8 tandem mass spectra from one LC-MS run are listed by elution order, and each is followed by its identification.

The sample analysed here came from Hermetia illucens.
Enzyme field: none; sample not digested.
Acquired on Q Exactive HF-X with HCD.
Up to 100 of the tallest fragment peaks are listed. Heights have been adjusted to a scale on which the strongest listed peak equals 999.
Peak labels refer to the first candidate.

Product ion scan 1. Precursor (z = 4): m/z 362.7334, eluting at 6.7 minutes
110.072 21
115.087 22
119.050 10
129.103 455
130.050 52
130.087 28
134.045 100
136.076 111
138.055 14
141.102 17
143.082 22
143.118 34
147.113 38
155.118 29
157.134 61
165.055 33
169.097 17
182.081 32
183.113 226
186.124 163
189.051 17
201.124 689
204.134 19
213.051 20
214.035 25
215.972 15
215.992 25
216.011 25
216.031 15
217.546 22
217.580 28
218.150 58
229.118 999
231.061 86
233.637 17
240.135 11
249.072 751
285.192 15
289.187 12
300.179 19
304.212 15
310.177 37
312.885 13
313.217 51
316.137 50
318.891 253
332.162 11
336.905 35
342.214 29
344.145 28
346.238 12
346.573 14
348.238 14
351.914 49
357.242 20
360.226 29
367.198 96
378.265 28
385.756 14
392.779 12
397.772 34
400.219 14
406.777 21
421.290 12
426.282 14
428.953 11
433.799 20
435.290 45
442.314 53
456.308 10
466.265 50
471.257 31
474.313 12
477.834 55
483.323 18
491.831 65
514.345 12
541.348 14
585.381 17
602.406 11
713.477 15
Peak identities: 136.076 (imm. Y) | 182.081 (y1) | 183.113 (b2-NH3) | 233.637 (y4++) | 310.177 (y2) | 348.238 (b6-H2O++) | 357.242 (b6++) | 367.198 (y3) | 397.772 (b7-H2O++) | 406.777 (b7++) | 426.282 (b8-H2O++) | 435.290 (b8++) | 466.265 (y4) | 491.831 (b9++) | 585.381 (b5) | 713.477 (b6)
ID: AKRTKKVGIVGKY
Match confidence: 0.90
Not ruled out: n/a
Modifications: none
Molecular formula: C66H118N20O16
Matched intensity: 14%
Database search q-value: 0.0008

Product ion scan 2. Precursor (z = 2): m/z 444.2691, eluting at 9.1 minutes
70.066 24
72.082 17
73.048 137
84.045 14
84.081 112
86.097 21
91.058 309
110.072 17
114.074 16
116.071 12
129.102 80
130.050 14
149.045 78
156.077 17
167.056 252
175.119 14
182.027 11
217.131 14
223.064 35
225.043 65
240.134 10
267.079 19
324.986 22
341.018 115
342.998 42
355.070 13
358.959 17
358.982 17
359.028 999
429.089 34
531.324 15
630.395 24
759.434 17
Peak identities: 72.082 (imm. V) | 84.045 (imm. E-H2O) | 84.081 (imm. K-NH3) | 86.097 (imm. L/I) | 175.119 (y1) | 240.134 (b2-H2O) | 531.324 (y5) | 630.395 (y6) | 759.434 (y7)
ID: KEVATAIR
Match confidence: 0.90
Not ruled out: n/a
Modifications: none
Molecular formula: C38H70N12O12
Matched intensity: 9%
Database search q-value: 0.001

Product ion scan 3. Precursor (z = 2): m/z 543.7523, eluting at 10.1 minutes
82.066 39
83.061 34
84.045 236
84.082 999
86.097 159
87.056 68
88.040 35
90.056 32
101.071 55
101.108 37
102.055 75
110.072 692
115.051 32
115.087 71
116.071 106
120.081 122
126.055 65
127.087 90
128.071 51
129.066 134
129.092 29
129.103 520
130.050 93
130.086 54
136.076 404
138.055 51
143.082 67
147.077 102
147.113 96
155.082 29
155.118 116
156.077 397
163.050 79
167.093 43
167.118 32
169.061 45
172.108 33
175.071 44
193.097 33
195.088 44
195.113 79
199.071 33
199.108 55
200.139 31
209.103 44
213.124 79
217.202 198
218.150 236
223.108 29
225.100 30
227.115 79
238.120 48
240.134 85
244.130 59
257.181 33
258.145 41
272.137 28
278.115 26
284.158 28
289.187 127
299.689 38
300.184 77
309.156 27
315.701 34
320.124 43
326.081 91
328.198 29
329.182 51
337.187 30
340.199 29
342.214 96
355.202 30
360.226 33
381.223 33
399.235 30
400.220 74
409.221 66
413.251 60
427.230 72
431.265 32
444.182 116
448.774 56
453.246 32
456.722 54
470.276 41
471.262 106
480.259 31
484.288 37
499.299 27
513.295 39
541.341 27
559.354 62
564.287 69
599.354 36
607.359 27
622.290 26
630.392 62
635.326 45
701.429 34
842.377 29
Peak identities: 86.097 (imm. L/I) | 87.056 (imm. N) | 110.072 (imm. H) | 136.076 (imm. Y) | 147.077 (a2) | 156.077 (y1) | 175.071 (b2) | 209.103 (y2-H2O) | 227.115 (y2) | 309.156 (y6-H2O++) | 320.124 (b3-H2O) | 340.199 (y3) | 409.221 (y4-H2O) | 427.230 (y4) | 456.722 (y8++) | 564.287 (y5) | 635.326 (y6) | 842.377 (b8-H2O)
ID: SSYNAHSIAH
Match confidence: 0.99
Not ruled out: n/a
Modifications: none
Molecular formula: C46H67N15O16
Matched intensity: 28%
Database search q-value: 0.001

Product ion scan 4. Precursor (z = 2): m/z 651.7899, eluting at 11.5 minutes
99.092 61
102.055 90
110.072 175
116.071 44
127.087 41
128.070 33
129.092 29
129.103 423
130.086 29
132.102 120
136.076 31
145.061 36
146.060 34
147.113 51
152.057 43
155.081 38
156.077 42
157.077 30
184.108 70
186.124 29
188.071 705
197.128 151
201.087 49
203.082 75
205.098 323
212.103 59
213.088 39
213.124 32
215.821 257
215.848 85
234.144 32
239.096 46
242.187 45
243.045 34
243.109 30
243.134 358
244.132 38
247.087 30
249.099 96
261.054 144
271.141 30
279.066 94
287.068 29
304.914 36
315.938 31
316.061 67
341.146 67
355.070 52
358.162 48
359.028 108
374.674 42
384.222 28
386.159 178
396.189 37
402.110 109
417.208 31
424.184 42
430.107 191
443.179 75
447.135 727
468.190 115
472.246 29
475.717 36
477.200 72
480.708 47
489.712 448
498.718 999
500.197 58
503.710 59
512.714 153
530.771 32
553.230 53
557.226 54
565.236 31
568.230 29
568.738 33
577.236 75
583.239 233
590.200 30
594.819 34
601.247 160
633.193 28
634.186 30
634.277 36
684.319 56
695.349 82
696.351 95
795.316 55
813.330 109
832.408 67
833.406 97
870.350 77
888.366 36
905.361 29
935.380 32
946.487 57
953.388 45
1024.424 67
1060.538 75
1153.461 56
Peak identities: 102.055 (imm. E) | 110.072 (imm. H) | 132.102 (y1) | 243.134 (y2-H2O) | 249.099 (b2) | 341.146 (b7-NH3++) | 358.162 (a3) | 386.159 (b3) | 443.179 (b4) | 472.246 (y5-H2O) | 477.200 (b10-H2O++) | 500.197 (b5) | 512.714 (b11-H2O++) | 577.236 (b12-H2O++) | 583.239 (b6-H2O) | 601.247 (b6) | 684.319 (y7-H2O) | 795.316 (b8-H2O) | 813.330 (b8) | 870.350 (b9) | 953.388 (b10-H2O) | 1024.424 (b11-H2O) | 1153.461 (b12-H2O)
ID: [-17.0265]-QHHGGTPDGTAEI
Match confidence: 0.99
Not ruled out: n/a
Modifications: cyclisation to pyroglutamate on the N-terminus
Molecular formula: C54H79N17O21
Matched intensity: 24%
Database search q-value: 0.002

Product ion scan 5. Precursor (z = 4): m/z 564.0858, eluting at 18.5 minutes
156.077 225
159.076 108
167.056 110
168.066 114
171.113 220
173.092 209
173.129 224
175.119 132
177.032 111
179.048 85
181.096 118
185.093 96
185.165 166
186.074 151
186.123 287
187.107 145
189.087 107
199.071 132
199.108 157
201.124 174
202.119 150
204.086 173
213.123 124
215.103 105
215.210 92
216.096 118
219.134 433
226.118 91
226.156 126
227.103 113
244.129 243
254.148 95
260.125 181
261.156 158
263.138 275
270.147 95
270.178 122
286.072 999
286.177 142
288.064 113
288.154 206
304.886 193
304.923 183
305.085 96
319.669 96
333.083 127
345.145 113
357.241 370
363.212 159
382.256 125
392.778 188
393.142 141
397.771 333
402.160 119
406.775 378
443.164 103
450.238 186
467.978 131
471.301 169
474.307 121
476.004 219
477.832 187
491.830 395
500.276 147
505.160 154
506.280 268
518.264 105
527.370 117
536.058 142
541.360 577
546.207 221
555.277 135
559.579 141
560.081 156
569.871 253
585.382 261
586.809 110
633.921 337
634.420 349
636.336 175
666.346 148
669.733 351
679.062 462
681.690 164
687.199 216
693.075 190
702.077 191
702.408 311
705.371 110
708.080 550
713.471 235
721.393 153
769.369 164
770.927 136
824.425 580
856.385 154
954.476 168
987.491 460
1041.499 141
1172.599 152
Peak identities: 201.124 (y2-H2O) | 216.096 (int GAS) | 219.134 (y2) | 357.241 (b6++) | 397.771 (b7-H2O++) | 406.775 (b7++) | 491.830 (b9++) | 541.360 (b10++) | 559.579 (precursor-H2O++++) | 569.871 (b11++) | 585.382 (b5) | 586.809 (y11++) | 633.921 (b12++) | 634.420 (b12++ isotope) | 636.336 (y12++) | 666.346 (y6) | 679.062 (b19+++) | 708.080 (b20+++) | 713.471 (b6) | 721.393 (y14++) | 770.927 (y15++) | 824.425 (y8) | 987.491 (y9) | 1172.599 (y11)
ID: AKRTKKVGIVGKYGTRYGASL
Match confidence: 0.99
Not ruled out: n/a
Modifications: none
Molecular formula: C101H173N31O27
Matched intensity: 36%
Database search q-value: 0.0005

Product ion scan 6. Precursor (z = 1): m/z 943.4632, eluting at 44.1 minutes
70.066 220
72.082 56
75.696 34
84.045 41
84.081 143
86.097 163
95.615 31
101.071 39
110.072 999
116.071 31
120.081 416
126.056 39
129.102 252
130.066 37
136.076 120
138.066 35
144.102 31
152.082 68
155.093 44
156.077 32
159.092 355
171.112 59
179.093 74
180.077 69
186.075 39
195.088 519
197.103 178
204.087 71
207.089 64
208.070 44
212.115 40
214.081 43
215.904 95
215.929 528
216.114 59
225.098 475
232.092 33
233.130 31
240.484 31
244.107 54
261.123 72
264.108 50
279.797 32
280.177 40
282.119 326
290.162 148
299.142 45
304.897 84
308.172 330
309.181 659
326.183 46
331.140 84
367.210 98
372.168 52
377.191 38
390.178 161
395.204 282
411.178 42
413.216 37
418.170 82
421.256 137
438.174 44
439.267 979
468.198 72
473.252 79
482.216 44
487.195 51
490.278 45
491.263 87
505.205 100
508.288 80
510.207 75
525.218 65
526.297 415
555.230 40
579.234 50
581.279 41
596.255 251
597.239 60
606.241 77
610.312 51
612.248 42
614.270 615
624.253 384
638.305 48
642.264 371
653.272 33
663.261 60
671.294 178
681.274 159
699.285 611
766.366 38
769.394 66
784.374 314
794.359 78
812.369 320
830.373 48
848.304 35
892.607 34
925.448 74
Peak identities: 86.097 (imm. L/I) | 110.072 (imm. H) | 159.092 (imm. W) | 232.092 (b3) | 264.108 (int SHG-H2O) | 282.119 (int SHG) | 308.172 (int HGL) | 331.140 (int SGW) | 390.178 (a4) | 395.204 (int SHGL) | 411.178 (int WSH) | 418.170 (b4) | 421.256 (y4-H2O) | 439.267 (y4) | 468.198 (int GWSH) | 487.195 (b5-H2O) | 505.205 (b5) | 508.288 (y5-H2O) | 526.297 (y5) | 614.270 (a6) | 624.253 (b6-H2O) | 642.264 (b6) | 671.294 (a7) | 681.274 (b7-H2O) | 699.285 (b7) | 769.394 (y7) | 784.374 (a8) | 794.359 (b8-H2O) | 812.369 (b8) | 925.448 (precursor-H2O)
ID: SSGWSHGLI
Match confidence: 0.99
Not ruled out: n/a
Modifications: none
Molecular formula: C42H62N12O13
Matched intensity: 54%
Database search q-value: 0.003

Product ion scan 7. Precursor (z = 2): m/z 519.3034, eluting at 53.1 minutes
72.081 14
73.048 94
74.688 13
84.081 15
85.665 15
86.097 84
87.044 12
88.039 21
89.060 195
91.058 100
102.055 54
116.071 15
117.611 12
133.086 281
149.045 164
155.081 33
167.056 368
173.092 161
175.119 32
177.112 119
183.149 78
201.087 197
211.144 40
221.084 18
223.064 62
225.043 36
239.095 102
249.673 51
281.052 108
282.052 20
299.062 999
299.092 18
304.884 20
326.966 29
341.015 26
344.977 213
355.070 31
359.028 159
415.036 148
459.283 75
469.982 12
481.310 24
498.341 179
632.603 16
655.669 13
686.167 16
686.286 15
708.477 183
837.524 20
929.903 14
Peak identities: 86.097 (imm. L/I) | 102.055 (imm. E) | 173.092 (a2) | 175.119 (y1) | 201.087 (b2) | 249.673 (y4++) | 481.310 (y4-NH3) | 498.341 (y4) | 708.477 (y6) | 837.524 (y7)
ID: AEEPIPILR
Match confidence: 0.95
Not ruled out: n/a
Modifications: none
Molecular formula: C47H80N12O14
Matched intensity: 21%
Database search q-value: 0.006

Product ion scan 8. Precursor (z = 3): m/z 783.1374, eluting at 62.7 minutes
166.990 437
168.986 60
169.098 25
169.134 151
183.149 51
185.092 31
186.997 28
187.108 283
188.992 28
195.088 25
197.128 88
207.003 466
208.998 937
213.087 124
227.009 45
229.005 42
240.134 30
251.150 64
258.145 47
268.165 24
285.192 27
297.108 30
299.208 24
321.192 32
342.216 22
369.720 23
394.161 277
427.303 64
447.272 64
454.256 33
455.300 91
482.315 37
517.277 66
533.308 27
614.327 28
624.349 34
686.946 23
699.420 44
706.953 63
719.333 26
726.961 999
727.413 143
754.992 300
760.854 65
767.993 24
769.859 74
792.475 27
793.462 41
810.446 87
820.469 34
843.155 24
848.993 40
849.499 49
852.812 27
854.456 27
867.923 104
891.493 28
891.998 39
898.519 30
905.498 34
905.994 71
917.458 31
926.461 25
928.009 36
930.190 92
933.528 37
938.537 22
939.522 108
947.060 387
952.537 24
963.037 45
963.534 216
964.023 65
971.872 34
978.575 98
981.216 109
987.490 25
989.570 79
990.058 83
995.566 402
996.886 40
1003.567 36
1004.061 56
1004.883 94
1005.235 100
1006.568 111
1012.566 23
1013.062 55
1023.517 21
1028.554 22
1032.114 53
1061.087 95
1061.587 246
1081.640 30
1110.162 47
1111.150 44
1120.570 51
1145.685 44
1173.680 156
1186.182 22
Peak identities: 169.098 (b2-NH3) | 268.165 (b3-NH3) | 285.192 (b3) | 342.216 (b4) | 427.303 (a5) | 455.300 (b5) | 482.315 (y4) | 793.462 (y7) | 848.993 (y15++) | 849.499 (y15++ isotope) | 898.519 (y16++) | 938.537 (y17-NH3++) | 947.060 (y17++) | 989.570 (y9) | 1032.114 (y19++) | 1081.640 (y20++) | 1110.162 (y21++)
ID: KGVGIPVPVQRNIPVPVDRPIP
Match confidence: 0.90
Not ruled out: n/a
Modifications: none
Molecular formula: C108H183N31O27
Matched intensity: 11%
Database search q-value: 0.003